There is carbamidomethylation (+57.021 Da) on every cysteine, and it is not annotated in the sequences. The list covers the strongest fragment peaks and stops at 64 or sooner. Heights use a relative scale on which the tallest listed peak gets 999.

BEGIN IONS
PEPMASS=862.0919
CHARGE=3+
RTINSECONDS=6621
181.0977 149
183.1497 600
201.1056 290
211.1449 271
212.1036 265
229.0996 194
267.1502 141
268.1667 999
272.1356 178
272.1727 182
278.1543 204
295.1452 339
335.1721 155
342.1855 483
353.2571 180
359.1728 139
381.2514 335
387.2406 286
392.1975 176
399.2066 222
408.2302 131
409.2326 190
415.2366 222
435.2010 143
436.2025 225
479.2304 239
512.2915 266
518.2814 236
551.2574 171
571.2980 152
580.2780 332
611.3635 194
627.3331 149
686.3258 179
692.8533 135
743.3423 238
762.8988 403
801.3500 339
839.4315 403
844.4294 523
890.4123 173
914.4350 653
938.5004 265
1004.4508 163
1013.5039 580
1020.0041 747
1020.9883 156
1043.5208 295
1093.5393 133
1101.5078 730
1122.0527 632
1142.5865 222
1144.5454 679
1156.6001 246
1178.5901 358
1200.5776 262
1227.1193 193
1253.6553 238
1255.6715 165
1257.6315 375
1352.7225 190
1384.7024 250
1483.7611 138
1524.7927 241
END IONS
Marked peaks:
278.1543: y2 +MK
392.1975: y3 +N
479.2304: y4 +S
580.2780: y5 +T
743.3423: y6 +Y
890.4123: y7 +F
1004.4508: y8 +N
1101.5078: y9 +P
551.2574: y9²⁺
1200.5776: y10 +V
1020.0041: y17²⁺
1093.5393: y18²⁺ +F
1122.0527: y19²⁺ +G
1178.5901: y20²⁺ +L
1227.1193: y21²⁺ +P
229.0996: b2 +MP
342.1855: b3 +L
399.2066: b4 +G
1384.7024: b12
692.8533: b12²⁺
1483.7611: b13 +V
201.1056: a2
268.1667: internal-PLG
359.1728: internal-PNF
415.2366: internal-PLGF
512.2915: internal-PLGFP
Possible peptides:
1. MPLGFPLDREIDVPNFYTSNMK, 99%
Chemical formula: C117H178N28O34S2 | Precursor mass error: +1.4 ppm | Intensity explained: 43% | Bonds covered: 14 of 21 | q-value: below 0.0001 | Protein's organism: Bombyx mori | Measured neutral mass: 2583.254 Da

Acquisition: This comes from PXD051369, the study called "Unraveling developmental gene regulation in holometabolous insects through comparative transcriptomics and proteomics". Taxon: Bombyx mori. Recorded for this sample: material: whole animal; time: pupa, day 3 post-pupation; stage: pupa. The proteins had been digested by trypsin. Instrument: Orbitrap Exploris 480 (fragmentation by HCD).